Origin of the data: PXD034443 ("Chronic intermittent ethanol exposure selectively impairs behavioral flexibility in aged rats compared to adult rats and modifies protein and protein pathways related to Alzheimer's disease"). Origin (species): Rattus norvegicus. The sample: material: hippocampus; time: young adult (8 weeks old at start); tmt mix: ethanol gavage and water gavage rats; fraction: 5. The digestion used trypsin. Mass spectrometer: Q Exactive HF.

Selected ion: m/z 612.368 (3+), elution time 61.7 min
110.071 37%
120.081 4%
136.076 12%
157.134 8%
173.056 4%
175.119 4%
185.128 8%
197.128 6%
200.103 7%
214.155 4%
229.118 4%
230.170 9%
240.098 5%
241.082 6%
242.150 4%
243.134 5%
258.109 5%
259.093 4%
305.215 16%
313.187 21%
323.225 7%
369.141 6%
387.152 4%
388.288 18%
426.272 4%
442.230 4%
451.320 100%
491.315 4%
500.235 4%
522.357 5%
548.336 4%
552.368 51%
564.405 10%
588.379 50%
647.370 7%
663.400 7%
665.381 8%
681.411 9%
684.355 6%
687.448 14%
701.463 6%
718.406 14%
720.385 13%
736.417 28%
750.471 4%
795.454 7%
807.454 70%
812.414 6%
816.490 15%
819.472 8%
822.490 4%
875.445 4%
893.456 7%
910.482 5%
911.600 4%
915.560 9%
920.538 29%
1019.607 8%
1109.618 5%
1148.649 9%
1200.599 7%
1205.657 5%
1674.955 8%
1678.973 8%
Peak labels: 451.320 -> y1 | 588.379 -> y2 | 687.448 -> y3 | 816.490 -> y4 | 915.560 -> y5 | 491.315 -> b2 | 665.381 -> b4 | 736.417 -> b5 | 807.454 -> b6 | 920.538 -> b7 | 1019.607 -> b8 | 1148.649 -> b9 | 647.370 -> b4-H2O | 718.406 -> b5-H2O | 157.134 -> internal AL-CO | 185.128 -> internal AL | 229.118 -> internal VE | 110.071 -> imm(H) | 305.215 -> tag ion
Assignment: [TMTpro]-SVSSAALVEVHK[TMTpro], 0.99
Molecular formula: C69[13C]14H141N17[15N]4O24
Cleavages seen: 9 of 11
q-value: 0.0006
Protein's organism: Rattus norvegicus
Precursor neutral mass: 1834.082 Da